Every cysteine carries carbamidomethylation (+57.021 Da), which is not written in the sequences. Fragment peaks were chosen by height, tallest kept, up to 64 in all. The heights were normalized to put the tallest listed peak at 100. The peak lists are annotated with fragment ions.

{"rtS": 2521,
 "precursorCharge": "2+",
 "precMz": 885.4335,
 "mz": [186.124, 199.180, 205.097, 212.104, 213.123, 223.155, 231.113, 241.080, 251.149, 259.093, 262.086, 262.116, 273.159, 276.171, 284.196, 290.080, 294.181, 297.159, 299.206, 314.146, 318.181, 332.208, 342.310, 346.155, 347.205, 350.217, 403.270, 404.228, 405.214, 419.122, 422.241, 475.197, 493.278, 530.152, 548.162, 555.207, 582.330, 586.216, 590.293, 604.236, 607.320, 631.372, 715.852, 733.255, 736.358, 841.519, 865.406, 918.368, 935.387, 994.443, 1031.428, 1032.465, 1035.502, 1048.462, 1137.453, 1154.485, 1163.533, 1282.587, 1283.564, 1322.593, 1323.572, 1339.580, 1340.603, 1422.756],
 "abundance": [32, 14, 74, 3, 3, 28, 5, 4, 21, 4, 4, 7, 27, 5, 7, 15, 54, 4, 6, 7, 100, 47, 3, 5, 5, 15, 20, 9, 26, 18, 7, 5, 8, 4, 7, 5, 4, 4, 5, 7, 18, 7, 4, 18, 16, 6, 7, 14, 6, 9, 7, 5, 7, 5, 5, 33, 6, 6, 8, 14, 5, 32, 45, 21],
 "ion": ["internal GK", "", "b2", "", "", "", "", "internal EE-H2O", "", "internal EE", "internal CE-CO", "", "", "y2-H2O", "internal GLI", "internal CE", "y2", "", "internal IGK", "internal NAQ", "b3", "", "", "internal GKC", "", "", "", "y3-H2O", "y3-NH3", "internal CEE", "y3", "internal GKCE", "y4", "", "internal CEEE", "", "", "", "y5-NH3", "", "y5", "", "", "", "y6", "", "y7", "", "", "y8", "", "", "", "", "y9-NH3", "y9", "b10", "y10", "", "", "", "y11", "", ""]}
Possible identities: {"FGLIGKCEEENAQFK": "almost certain, 99%"}
Mods: only the fixed ones; Elemental formula: C78H120N20O25S; Matched intensity: 57%; Cleavages seen: 12 of 14; Order not fixed by the main ion series: F1-G2, F14-K15

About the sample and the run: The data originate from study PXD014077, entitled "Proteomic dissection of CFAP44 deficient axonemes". Sample organism: Leishmania mexicana MHOM/GT/2001/U1103. Recorded for this sample: strain: MHOM/GT/2001/U1103 Cas9 T7; material: flagellar skeletons (axonemes) of promastigotes; genotype: parental (Cas9 T7); extract: detergent- and salt-insoluble flagellar skeleton fraction. Digestion was done with trypsin. The mass spectrometer used was Q Exactive, with HCD as the fragmentation method.